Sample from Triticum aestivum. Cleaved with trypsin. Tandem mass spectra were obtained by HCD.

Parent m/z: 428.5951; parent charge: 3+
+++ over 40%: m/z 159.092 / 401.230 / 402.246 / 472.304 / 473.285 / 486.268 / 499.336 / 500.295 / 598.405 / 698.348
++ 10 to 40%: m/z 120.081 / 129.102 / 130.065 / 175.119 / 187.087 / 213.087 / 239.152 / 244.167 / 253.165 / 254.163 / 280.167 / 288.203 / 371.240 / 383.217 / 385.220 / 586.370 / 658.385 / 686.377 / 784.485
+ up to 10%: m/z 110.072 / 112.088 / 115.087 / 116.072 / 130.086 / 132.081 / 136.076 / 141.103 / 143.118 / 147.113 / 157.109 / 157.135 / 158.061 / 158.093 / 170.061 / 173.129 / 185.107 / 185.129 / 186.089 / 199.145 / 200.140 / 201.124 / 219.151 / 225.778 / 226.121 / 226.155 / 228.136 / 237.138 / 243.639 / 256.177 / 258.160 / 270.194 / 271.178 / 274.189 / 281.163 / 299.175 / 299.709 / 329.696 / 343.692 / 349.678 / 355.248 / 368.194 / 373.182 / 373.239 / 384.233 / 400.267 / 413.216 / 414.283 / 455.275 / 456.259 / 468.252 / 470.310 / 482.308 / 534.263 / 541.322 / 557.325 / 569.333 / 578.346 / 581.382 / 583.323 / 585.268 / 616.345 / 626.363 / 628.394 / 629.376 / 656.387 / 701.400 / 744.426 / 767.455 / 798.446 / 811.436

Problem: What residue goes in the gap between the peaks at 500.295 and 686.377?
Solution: The interval measures 186.082 and matches tryptophan (W), residue mass 186.079.

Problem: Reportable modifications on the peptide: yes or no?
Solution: No modifications to list.

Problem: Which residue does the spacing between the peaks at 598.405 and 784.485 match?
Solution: They sit 186.080 apart, and that matches tryptophan (W) (residue mass 186.079).

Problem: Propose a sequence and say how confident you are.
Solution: RPFVWVVRPK
How sure: very high, 99%
Alternative assignments: n/a

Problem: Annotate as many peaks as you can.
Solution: y1 +K at 147.113, y2 +P at 244.167, y3 +R at 400.267, y4 +V at 499.336, y5 +V at 598.405, y5(2+) at 299.709, y6 +W at 784.485, b2 +RP at 254.163, b3 +F at 401.230, b4 +V at 500.295, b5 +W at 686.377, b5(2+) at 343.692, b9(2+) at 569.333, y1-18 at 129.102, y1-17 at 130.086, y2-18 at 226.155, y4-17 at 482.308, y5-17 at 581.382, y6-17 at 767.455, y6-17(2+) at 384.233, b2-17 at 237.138, b3-18 at 383.217, a3 at 373.239, a4 at 472.304, a5 at 658.385, VVR internal at 355.248, WVVR internal at 541.322, immonium R-17 at 112.088, immonium F at 120.081, immonium W at 159.092

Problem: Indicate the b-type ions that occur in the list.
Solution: b2, b3, b4, b5 and b9.